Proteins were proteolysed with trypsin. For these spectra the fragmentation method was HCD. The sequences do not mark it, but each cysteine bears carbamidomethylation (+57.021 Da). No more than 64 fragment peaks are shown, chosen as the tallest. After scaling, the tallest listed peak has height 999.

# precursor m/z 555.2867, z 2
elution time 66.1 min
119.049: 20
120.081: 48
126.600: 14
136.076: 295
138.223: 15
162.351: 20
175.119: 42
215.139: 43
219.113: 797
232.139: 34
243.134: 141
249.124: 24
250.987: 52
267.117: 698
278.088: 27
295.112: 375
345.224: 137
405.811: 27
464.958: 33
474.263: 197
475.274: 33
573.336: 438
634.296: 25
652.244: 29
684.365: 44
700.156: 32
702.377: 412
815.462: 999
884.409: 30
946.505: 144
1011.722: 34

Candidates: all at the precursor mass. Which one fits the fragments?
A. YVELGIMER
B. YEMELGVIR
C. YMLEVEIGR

YMLEVEIGR, labeled C. Matched b and y ions by option: 2 for A, 2 for B and 9 for C.

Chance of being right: 0.99
Peak labels: 136.076: Y immonium | 175.119: y1 | 215.139: internal LE-CO | 232.139: y2 | 243.134: internal LE | 267.117: a2 | 295.112: b2 | 345.224: y3 | 474.263: y4 | 573.336: y5 | 684.365: y6-H2O | 702.377: y6 | 815.462: y7 | 946.505: y8